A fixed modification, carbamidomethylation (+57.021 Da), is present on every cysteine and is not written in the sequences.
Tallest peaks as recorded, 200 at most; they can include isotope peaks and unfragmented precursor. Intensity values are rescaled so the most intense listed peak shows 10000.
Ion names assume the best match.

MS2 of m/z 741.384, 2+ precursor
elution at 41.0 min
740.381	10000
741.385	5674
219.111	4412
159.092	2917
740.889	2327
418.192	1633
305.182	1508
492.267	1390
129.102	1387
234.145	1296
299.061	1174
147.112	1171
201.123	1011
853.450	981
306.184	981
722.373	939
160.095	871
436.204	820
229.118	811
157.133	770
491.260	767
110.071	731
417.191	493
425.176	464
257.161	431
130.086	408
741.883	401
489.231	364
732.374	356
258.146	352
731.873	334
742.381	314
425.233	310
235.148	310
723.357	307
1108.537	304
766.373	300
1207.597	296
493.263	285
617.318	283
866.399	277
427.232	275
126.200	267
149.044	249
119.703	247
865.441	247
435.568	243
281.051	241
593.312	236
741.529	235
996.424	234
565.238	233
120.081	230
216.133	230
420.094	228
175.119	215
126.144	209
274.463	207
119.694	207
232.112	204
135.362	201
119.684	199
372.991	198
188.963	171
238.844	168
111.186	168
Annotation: 147.112 -> y(1) +K, 617.318 -> y(5), 853.450 -> y(7) +HV, 427.232 -> y(7)(2+), 229.118 -> b(2) +VE, 766.373 -> b(7), 865.441 -> b(8) +V, 1207.597 -> b(11) +DNI, 129.102 -> y(1)-H2O, 130.086 -> y(1)-NH3, 257.161 -> y(2)-H2O, 258.146 -> y(2)-NH3, 201.123 -> a(2), 732.374 -> p-H2O(2+), 741.385 -> p(2+), 110.071 -> immonium H, 741.883 -> p(2+) isotope, 742.381 -> p(2+) 2nd isotope
Peptide matches: {"VEEGTLHVDNIQK": "99%"}
PTMs: none | Molecular formula: C63H104N18O23 | Monoisotopic mass: 1480.7522 Da | Cleavages seen: 6 of 12 | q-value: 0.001 | Measured neutral mass: 1480.753 Da

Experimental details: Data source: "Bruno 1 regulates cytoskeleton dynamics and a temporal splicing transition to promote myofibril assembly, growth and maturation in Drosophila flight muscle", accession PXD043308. Sampled organism(s): Drosophila melanogaster. Sample details: material: flight muscle. Cleavage enzyme: trypsin. Tandem mass spectra were obtained on Q Exactive HF by means of HCD fragmentation.